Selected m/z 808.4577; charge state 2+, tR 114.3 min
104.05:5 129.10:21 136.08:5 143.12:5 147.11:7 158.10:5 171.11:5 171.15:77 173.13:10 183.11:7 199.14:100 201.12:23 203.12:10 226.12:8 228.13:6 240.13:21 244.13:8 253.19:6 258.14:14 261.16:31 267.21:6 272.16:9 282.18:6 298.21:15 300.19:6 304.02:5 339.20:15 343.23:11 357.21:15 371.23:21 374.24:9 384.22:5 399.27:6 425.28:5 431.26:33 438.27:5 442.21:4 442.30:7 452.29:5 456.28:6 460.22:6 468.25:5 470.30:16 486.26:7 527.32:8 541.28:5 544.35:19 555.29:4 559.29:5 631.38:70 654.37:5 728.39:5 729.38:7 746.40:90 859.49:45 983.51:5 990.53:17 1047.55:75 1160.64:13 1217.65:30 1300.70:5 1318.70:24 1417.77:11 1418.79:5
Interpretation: VVVTGLGMIN(deam)SLGLNK (confidence 0.99)
Modified residues: deamidation on N10
Chemical formula: C71H126N18O22S
Monoisotopic mass: 1614.9015 Da
Explained intensity: 84%
Cleavages seen: 14 of 15
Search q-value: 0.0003
Protein: 3-oxoacyl-[acyl-carrier-protein] synthase 2 (fabF, A0AAI8MLC1)
Position in protein: 4-19
Taxon: Helicobacter cinaedi
Neutral mass: 1614.901 Da
Assignments: imm M at 104.05; y1-H2O at 129.10; internal GL-CO at 143.12; y1 at 147.11; internal GL at 171.11; a2 at 171.15; internal VT-CO at 173.13; internal VT-H2O at 183.11; b2 at 199.14; internal VT at 201.12; internal LN at 228.13; internal VTG-H2O at 240.13; y2-NH3 at 244.13; internal VTG at 258.14; y2 at 261.16; internal TGL at 272.16; internal VVT-H2O at 282.18; b3 at 298.21; internal VVT at 300.19; y3-NH3 at 357.21; internal VTGL at 371.23; y3 at 374.24; y4 at 431.26; b5-H2O at 438.27; b5 at 456.28; y5-NH3 at 527.32; y5 at 544.35; y6 at 631.38; y7-H2O at 728.39; y7-NH3 at 729.38; y7 at 746.40; y8 at 859.49; y9 at 990.53; y10 at 1047.55; y11 at 1160.64; y12 at 1217.65; y13-H2O at 1300.70; y13 at 1318.70; y14 at 1417.77

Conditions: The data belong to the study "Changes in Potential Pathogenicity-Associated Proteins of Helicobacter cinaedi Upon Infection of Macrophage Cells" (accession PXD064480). The sample comes from Helicobacter cinaedi CCUG 18818 = ATCC BAA-847. Experimental condition: strain: ATCC BAA-847. Enzyme used for proteolysis: trypsin. Tandem mass spectra were obtained on Q Exactive HF.